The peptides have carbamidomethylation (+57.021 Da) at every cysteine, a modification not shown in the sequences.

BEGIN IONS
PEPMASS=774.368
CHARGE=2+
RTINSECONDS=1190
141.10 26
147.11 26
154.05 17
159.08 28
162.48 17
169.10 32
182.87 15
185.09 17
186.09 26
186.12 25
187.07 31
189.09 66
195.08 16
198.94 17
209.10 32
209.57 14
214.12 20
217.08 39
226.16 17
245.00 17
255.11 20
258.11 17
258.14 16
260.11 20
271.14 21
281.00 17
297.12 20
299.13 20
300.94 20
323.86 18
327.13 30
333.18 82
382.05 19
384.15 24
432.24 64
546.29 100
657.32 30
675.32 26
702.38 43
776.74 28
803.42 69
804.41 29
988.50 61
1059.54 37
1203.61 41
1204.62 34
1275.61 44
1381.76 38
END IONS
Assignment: SEQGSAGQTGVNVGEK (99%)
PTMs: none
Molecular formula: C61H102N20O27
Calculated mass: 1546.7223 Da
Share of listed intensity explained: 59%
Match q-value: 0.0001
Measured neutral mass: 1546.721 Da
Order taken from the database: S1-E2, G4-S5, G7-Q8, G10-V11, G14-E15
Annotation: 147.11 y1, 333.18 y3, 432.24 y4, 546.29 y5, 702.38 y7, 803.42 y8, 988.50 y10, 1059.54 y11, 1203.61 y13, 217.08 b2, 258.14 y2-H2O, 657.32 y14-H2O 2+, 327.13 b3-H2O, 384.15 b4-H2O, 189.09 a2, 159.08 internal SA, 186.09 internal QG, 186.12 internal VN-CO, 187.07 internal GE, 214.12 internal VN, 271.14 internal GVN

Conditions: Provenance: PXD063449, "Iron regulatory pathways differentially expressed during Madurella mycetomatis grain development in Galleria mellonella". The sample derives from Madurella mycetomatis. Sample conditions: strain: MM55; material: mycelia; treatment: iron limitation; time: 7 days; medium: iron-deplete yeast nitrogen base with glucose and glutamine, pH 6.5; extract: SDS lysate, FASP tryptic digest. The protease used was trypsin. Fragment spectra were generated by HCD and measured on Q Exactive.